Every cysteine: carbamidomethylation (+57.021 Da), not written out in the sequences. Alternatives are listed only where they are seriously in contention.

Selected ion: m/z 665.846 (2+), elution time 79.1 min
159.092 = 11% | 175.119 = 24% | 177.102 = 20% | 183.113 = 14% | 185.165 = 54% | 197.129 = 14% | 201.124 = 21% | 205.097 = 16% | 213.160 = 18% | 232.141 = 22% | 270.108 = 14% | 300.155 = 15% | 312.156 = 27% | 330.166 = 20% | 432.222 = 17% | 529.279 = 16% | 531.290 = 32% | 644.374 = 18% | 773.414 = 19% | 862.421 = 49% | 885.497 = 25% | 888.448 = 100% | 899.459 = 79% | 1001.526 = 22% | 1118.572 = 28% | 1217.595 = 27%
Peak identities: y1 +R (175.119), y2 +G (232.141), y4 +AE (432.222), y5 +V (531.290), y6 +I (644.374), y7 +E (773.414), y8 +D (888.448), y9 +I (1001.526), y11 +SE (1217.595), b2 +IS (201.124), b3 +E (330.166), b2-H2O (183.113), b3-H2O (312.156), internal IV-CO (185.165), internal IV (213.160), internal VAE (300.155)
Best match: ISEIDEIVAEGR (prob. 99%)
PTMs: none; Molecular formula: C56H95N15O22; Theoretical neutral mass: 1329.6776 Da; Intensity explained: 62%; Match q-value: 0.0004; Source protein: Uncharacterized protein (THAPSDRAFT_6089, B8C5I7); Position in protein: 228-239

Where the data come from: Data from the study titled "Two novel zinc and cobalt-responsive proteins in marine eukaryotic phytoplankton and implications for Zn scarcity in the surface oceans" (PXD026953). Experimental condition: organism: Thalassiosira pseudonana; strain: CCMP1335; material: whole cells; treatment: cobalt added (no zinc); time: log phase; medium: EDTA-buffered trace metal seawater medium. For digestion, trypsin was used. Acquisition instrument: Q Exactive.